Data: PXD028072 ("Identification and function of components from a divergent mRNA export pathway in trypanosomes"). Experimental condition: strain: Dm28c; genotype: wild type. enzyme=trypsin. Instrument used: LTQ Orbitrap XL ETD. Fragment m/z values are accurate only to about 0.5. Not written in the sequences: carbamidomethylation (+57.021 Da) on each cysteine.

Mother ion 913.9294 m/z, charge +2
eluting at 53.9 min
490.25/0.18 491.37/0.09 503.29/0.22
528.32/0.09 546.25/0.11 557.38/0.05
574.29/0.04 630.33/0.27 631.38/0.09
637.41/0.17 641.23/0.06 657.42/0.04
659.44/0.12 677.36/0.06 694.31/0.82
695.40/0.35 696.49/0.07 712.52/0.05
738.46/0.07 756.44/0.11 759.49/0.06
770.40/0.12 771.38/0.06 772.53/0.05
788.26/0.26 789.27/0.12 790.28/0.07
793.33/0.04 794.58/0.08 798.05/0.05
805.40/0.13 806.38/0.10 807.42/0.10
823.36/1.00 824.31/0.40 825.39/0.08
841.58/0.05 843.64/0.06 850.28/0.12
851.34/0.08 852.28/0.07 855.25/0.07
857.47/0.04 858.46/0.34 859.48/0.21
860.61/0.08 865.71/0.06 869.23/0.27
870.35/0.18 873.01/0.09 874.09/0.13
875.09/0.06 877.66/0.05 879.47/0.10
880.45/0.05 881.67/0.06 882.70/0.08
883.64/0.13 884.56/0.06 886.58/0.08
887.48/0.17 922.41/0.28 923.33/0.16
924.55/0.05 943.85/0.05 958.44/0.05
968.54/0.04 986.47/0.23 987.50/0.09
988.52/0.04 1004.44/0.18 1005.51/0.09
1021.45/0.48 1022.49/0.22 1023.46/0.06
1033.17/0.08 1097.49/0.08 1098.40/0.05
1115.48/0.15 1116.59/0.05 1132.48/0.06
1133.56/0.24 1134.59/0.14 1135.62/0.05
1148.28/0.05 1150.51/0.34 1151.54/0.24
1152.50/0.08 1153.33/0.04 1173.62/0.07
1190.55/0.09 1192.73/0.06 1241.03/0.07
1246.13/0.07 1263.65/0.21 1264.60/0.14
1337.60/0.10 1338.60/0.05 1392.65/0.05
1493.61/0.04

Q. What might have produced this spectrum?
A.
1) TMTTELEVVEGM[+15.9949]SIDR - 99%

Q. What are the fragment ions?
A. 823.36 -> y7; 694.31 -> y6; 1021.45 -> y9; 824.31 -> y7 M+1; 695.40 -> y6 M+1; 1150.51 -> y10; 922.41 -> y8; 788.26 -> b7-H2O; 1151.54 -> y10 M+1; 1133.56 -> b10; 986.47 -> b9-H2O; 1022.49 -> y9 M+1; 1263.65 -> y11; 1004.44 -> b9 or y9-NH3; 490.25 -> y4; 887.48 -> b8-H2O; 637.41 -> y5; 923.33 -> y8 M+1; 1115.48 -> b10-H2O; 1134.59 -> b10 M+1; 1264.60 -> y11 M+1; 789.27 -> b7-H2O M+1; 546.25 -> b5-H2O; 1337.60 -> b12; 987.50 -> b9-H2O M+1; 1190.55 -> b11; 1132.48 -> y10-H2O; 677.36 -> b6; 1392.65 -> y12; 1338.60 -> b12 M+1; 1116.59 -> b10-H2O M+1; 1493.61 -> y13

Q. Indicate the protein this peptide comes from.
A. Chaperonin HSP60, mitochondrial (HSP60, Q95046), residues 189 to 204; it is shared, with other genes numbering 16.

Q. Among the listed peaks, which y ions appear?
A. y4, y5, y6, y7, y8, y9, y10, y11, y12 and y13.